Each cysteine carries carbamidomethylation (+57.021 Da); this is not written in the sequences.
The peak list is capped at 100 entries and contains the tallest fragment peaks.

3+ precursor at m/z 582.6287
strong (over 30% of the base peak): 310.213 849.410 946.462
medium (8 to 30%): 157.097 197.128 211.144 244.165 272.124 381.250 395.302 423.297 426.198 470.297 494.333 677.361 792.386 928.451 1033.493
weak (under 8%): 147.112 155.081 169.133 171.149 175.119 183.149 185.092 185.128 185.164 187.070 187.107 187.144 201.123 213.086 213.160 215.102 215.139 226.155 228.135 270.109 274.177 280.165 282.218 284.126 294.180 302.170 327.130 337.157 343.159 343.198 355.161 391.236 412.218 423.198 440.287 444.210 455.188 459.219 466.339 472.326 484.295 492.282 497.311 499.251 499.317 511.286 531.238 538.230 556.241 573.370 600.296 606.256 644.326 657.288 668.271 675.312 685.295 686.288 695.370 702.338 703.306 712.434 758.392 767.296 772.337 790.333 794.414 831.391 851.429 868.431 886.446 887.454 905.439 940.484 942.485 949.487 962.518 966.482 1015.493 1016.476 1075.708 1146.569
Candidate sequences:
1. GVDVQTLSPGDGQTFPK (0.99)
Calculated monoisotopic mass: 1744.8632 Da
Share of listed intensity explained: 44%
Cleavages seen: 13 of 16
Observed mass: 1744.864 Da
Interpreted peaks: 946.46 [y9], 849.41 [y8], 1033.49 [y10], 244.17 [y2], 272.12 [b3], 677.36 [y6], 792.39 [y7], 157.10 [b2], 928.45 [y9-H2O], 492.28 [y4], 455.19 [internal PGDGQ], 147.11 [y1], 270.11 [internal PGD], 343.16 [internal DVQ], 444.21 [internal DVQT], 391.24 [y3], 1146.57 [y11], 226.16 [y2-H2O], 343.20 [internal QTL], 600.30 [b6], 831.39 [y8-H2O], 499.25 [b5], 302.17 [internal TLS], 695.37 [b7-H2O], 327.13 [internal PGDG], 1016.48 [y10-NH3]

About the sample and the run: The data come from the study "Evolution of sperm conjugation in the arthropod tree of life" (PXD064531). Proteolytic enzyme: trypsin. Instrument of acquisition: Orbitrap Fusion Lumos.